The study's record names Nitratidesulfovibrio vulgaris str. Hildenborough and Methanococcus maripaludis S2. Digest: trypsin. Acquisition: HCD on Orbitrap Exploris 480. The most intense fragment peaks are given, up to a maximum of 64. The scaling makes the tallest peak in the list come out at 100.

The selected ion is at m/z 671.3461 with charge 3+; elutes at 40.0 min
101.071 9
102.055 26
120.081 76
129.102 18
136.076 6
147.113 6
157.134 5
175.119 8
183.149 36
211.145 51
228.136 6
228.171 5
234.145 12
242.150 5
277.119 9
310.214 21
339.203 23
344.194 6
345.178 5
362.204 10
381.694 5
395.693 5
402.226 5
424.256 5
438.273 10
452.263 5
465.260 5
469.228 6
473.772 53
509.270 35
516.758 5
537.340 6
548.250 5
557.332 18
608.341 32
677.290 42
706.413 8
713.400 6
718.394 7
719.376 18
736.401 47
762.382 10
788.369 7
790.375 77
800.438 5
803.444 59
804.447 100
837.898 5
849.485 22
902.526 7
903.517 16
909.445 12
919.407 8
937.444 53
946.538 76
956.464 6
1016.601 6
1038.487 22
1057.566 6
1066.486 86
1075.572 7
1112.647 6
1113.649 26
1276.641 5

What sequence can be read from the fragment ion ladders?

From precursor m/z 671.3461 and charge 3+, the neutral mass comes to 2011.016 Da.

Beginning at water plus a proton (19.018), read the y ions from the C-terminus:
y1 147.113: +128.095 = K
y2 234.145: +87.032 = S
y3 362.204: +128.059 = Q
y4 509.270: +147.066 = F
y5 608.341: +99.071 = V
y6 736.401: +128.060 = Q
y7 849.485: +113.084 = L/I
y8 946.538: +97.053 = P
y9 1075.572: +129.034 = E
MH+ minus the last y ion: 936.45 = an unassigned stretch

In the b series, reading runs from the N-terminus and begins at a proton (1.007):
b 548.250: +547.243 = an unassigned stretch
b 677.290: +129.040 = E
b 790.375: +113.085 = L/I
b 937.444: +147.069 = F
b 1066.486: +129.042 = E

So far the sequence reads [gap 547.243]ELFEPLQVFQSK, with masses in place of the unread parts. I and L are not distinguished.

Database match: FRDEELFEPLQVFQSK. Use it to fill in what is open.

FRDE weighs 547.239, for the gap of 547.243.
Calculated mass 2011.005 Da; observed 2011.016 Da.

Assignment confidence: confident, 99%
Peak annotations:
immonium Q	101.071
immonium E	102.055
immonium F	120.081
y1-H2O	129.102
y1	147.113
internal-PL-CO	183.149
internal-PL	211.145
y2	234.145
internal-LQ	242.150
internal-FE	277.119
internal-PLQ	339.203
y3-H2O	344.194
y3-NH3	345.178
y3	362.204
b6++	395.693
y8-NH3++	465.260
b7++	469.228
y8++	473.772
y4	509.270
b4	548.250
y5	608.341
b5	677.290
internal-PLQVFQ	713.400
y6-H2O	718.394
y6-NH3	719.376
y6	736.401
a6	762.382
b6	790.375
y7	849.485
a7	909.445
b7	937.444
y8	946.538
a8	1038.487
y9-H2O	1057.566
b8	1066.486
y9	1075.572
Likely co-fragmented peptide: GGIPLVPVFAVDR [z=2] - y1 175.119, b3 228.136, b5 438.273, b6 537.340, y7 803.444, y10 1112.647